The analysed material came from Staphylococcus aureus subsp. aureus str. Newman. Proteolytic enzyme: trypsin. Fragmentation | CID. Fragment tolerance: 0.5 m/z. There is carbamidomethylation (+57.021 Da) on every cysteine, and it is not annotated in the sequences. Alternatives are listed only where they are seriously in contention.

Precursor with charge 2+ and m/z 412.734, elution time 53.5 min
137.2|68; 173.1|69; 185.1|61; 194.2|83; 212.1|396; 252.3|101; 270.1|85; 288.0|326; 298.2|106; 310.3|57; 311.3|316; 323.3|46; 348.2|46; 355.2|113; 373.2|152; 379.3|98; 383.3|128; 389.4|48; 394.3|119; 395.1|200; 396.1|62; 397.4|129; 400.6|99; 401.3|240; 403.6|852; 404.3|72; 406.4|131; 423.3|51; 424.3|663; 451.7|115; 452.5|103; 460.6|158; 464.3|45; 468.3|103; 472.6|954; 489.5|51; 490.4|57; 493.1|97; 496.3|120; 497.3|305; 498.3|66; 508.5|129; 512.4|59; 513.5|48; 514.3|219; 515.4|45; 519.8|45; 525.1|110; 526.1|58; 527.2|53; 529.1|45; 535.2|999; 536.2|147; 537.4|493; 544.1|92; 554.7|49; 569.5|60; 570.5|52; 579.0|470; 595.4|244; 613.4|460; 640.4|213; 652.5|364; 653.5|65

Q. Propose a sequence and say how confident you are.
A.
#1 DGDILVGK(+8.01)	confident, 99%

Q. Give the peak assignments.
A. 212.1 y2 +GK(+8.01); 311.3 y3 +V; 424.3 y4 +L; 537.4 y5 +I; 652.5 y6 +D; 173.1 b2 +DG; 288.0 b3 +D; 401.3 b4 +I; 514.3 b5 +L; 613.4 b6 +V; 137.2 y1-H2O; 194.2 y2-H2O; 270.1 b3-H2O; 383.3 b4-H2O; 496.3 b5-H2O; 595.4 b6-H2O; 373.2 a4; 403.6 precursor-H2O++; 515.4 b5 iso1; 653.5 y6 iso1

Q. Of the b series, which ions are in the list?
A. b2, b3, b4, b5 and b6.

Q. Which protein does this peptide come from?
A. DNA-directed RNA polymerase subunit beta (rpoB, A6QEJ4), residues 837 to 844.